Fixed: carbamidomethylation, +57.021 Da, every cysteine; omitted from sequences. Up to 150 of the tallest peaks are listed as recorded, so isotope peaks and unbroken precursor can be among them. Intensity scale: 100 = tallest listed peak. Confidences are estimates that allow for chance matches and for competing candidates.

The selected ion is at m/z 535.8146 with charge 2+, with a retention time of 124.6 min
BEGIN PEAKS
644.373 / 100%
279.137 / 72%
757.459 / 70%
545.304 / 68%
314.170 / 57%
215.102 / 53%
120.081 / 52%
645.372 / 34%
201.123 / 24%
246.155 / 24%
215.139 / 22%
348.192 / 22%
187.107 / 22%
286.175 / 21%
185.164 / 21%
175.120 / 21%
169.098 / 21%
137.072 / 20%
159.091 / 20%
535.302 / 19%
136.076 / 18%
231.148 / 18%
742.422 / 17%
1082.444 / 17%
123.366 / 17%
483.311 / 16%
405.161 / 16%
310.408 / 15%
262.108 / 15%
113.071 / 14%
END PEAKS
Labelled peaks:
m/z 175.12: y1
m/z 246.16: y2
m/z 545.30: y5
m/z 644.37: y6
m/z 757.46: y7
m/z 215.10: b2
m/z 314.17: b3
m/z 187.11: a2
m/z 286.18: a3
m/z 645.37: y6 M+1
Best candidate: VDVIVGIEAR [0.99]
Modified residues: none | Explained intensity: 51% | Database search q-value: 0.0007 | Protein's organism: Physcomitrium patens

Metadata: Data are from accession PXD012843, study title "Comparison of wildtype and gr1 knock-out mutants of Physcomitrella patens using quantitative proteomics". The sample derives from Physcomitrium patens. 15N metabolic labelling of protonema, mill homogenisation, SDS extraction, FASP tryptic digestion; nanoLC C18 50 cm gradient on Q Exactive Plus, positive mode, top-12 HCD data-dependent acquisition. The sample: material: protonema; treatment: high light; time: 1 h; mixed genotypes: wild type background (plastid roGFP2 sensor line) and gr1 knockout. The digest was prepared with trypsin. Precursors were fragmented using HCD.